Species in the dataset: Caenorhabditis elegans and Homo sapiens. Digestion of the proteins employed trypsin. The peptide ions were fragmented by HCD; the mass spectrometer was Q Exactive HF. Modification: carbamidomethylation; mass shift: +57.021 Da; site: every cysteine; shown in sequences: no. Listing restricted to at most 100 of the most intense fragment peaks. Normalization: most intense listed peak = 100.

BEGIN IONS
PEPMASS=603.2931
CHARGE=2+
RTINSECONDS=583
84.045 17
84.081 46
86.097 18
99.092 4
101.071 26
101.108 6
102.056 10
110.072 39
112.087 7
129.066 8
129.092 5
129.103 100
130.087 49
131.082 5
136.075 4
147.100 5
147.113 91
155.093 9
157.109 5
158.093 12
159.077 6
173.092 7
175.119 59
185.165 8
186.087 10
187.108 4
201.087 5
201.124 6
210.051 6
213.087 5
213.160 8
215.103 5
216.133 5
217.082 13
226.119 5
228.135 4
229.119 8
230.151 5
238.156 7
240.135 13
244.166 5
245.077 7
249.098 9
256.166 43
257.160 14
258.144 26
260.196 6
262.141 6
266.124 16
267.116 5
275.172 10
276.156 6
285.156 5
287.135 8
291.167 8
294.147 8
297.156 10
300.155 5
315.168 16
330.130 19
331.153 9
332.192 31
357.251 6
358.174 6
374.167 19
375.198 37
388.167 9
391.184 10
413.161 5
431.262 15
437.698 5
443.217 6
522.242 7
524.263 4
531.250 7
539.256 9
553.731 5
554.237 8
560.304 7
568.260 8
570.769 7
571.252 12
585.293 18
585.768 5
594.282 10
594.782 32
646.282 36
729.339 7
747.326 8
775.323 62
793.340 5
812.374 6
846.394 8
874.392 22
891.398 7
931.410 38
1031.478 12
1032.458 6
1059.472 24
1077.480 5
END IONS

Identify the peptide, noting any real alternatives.
- ASRSEDEVGQK, probability 99%

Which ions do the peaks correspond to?
129.103 y1-18
147.113 y1
775.323 b7
130.087 y1-17
84.081 K-17 immonium
931.410 b9
646.282 b6
594.782 prec-17(2+)
332.192 y3
101.071 Q immonium
258.144 y2-17
1059.472 b10
874.392 b8
84.045 E-18 immonium
315.168 y3-17
431.262 y4
257.160 y2-18
1031.478 a10
275.172 y2
102.056 E immonium
594.282 prec-18(2+)
388.167 b7(2+)
747.326 a7
846.394 a8
531.250 b5
112.087 R-17 immonium
560.304 y5
891.398 y8
101.108 K immonium
159.077 b2
437.698 b8(2+)
131.082 a2
285.156 int. VGQ
524.263 y9(2+)